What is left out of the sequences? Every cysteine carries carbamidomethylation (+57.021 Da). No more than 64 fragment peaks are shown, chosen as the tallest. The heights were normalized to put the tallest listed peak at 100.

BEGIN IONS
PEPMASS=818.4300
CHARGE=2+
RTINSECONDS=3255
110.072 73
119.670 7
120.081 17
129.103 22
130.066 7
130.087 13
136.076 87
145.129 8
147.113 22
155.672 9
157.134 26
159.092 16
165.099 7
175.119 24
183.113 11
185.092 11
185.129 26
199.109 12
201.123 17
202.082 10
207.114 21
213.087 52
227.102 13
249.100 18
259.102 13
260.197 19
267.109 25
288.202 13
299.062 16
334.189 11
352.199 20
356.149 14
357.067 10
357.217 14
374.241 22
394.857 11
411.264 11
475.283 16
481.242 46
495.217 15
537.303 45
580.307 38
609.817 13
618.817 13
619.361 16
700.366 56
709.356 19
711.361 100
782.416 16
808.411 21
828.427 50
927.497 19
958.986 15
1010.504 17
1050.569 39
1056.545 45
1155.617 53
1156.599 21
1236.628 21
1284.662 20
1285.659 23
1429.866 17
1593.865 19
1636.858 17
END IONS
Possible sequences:
1) LTHEVEVQYYNIK | 99%
Chemical formula: C75H114N18O23
Theoretical neutral mass: 1634.8304 Da
Bond coverage: 11 of 12
Peaks accounted for: 711.361: y11^2; 136.076: Y immonium; 110.072: H immonium; 700.366: y5; 1155.617: y9; 828.427: y6; 481.242: b4; 1056.545: y8; 537.303: y4; 580.307: b5; 267.109: internal HE; 1285.659: y10+i; 374.241: y3; 129.103: y1-H2O; 147.113: y1; 808.411: b7; 352.199: b3; 1284.662: y10; 260.197: y2; 709.356: b6; 927.497: y7; 249.100: internal HE-H2O; 357.217: y3-NH3; 130.087: y1-NH3; 334.189: b3-H2O

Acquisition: Sampled organism(s): Homo sapiens. Fragmentation: HCD.